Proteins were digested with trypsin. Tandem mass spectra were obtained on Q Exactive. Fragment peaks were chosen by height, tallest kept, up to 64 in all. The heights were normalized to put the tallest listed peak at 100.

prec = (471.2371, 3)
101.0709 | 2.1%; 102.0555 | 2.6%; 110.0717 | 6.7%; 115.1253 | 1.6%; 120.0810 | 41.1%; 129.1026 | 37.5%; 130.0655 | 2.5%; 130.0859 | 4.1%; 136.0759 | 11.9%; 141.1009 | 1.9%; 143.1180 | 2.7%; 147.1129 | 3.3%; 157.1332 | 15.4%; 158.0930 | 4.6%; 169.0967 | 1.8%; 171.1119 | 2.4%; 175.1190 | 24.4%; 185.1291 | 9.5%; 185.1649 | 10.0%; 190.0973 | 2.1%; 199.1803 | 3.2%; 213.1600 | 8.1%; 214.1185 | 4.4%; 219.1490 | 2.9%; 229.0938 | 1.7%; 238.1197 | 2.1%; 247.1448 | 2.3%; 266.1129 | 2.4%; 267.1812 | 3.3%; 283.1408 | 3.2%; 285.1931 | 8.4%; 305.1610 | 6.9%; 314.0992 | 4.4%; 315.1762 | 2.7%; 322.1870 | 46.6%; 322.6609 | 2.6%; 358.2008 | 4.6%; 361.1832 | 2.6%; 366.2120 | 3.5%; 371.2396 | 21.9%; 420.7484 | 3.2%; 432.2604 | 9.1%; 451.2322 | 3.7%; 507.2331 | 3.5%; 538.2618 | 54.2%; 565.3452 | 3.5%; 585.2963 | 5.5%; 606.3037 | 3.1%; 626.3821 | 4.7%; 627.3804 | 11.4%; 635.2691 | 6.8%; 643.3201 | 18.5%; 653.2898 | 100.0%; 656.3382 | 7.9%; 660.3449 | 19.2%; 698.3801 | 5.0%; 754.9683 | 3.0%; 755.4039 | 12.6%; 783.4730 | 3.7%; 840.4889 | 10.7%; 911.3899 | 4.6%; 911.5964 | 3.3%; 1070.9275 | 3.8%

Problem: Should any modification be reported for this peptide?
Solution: No modification to report.

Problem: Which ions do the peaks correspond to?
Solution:
y1 175.1190
y2 322.1870
y3 451.2322
y4 538.2618
y5 653.2898
b3 285.1931
b4 432.2604
b6 660.3449
y1-NH3 158.0930
y2-NH3 305.1610
b2-NH3 169.0967
b3-H2O 267.1812
b6-NH3 643.3201
int NV 214.1185
int VF-CO 219.1490
int NN 229.0938
int VF 247.1448
imm E 102.0555
imm F 120.0810

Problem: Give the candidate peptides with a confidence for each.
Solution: GKVFNNVDSEFR [0.99]